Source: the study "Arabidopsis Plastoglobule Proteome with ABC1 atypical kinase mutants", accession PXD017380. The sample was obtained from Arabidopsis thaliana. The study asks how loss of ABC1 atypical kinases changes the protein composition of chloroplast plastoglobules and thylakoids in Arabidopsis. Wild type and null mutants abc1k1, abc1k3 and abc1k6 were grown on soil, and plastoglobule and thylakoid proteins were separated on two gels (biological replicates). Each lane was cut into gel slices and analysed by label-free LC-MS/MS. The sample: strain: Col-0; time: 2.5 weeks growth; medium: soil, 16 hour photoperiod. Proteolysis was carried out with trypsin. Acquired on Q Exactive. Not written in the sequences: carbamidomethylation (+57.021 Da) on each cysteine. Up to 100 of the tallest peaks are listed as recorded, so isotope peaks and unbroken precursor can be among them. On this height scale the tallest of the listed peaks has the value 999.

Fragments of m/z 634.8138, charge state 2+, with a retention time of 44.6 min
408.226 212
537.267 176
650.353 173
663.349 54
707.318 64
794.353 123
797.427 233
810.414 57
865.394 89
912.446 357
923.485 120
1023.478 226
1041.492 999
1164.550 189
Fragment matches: 408.23 -> y3, 537.27 -> y4, 650.35 -> y5, 797.43 -> y6, 912.45 -> y7, 1041.49 -> y8, 1023.48 -> y8-H2O
Peptide: NIEDFLENFK, confident
Modifications: none | Calculated monoisotopic mass: 1267.6085 Da | Mass error: +3.6 ppm | Intensity explained: 77% | Residues the ladder does not order: N1-I2, N8-K10
Another precursor seems to contribute: DPSILHFLLASGDDVSSK/3 at m/z 634.33, with 663.35 -> b6, 794.35 -> y8, 810.41 -> b7, 865.39 -> y9